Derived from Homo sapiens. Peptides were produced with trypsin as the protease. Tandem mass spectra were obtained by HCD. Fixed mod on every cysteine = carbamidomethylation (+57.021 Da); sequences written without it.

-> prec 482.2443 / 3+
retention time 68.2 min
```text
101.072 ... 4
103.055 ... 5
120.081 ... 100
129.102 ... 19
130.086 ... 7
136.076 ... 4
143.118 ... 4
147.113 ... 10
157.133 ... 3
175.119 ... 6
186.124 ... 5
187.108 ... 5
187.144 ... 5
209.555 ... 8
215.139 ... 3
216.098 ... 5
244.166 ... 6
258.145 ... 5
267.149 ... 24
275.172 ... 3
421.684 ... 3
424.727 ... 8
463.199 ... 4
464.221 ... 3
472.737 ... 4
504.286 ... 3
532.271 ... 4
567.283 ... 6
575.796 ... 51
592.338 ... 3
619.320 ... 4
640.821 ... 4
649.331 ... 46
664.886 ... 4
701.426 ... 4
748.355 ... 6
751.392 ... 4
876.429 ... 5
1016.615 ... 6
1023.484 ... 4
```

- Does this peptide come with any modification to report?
  No, none.

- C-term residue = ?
  Lysine, symbol K.

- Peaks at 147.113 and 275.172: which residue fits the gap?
  Here the gap is 128.059, a match for glutamine (Q) with its residue mass of 128.059.

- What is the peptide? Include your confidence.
  FFFRVSEEQQK (confidence 0.99)

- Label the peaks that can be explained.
  101.072 -> immonium Q | 120.081 -> immonium F | 129.102 -> y1-H2O | 130.086 -> y1-NH3 | 147.113 -> y1 | 187.108 -> int VS | 258.145 -> y2-NH3 | 267.149 -> a2 | 275.172 -> y2 | 532.271 -> y4 | 567.283 -> y9-NH3(2+) | 575.796 -> y9(2+) | 640.821 -> y10-NH3(2+) | 649.331 -> y10(2+)

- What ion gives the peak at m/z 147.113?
  For m/z 147.113, the assignment is y1: the last residue (K), charge 1+.

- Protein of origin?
  Serine/threonine-protein kinase MRCK gamma (CDC42BPG, Q6DT37), residues 1410 to 1420.

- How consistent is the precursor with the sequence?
  The calculated value is m/z 482.2455, and the resulting error is -2.5 ppm.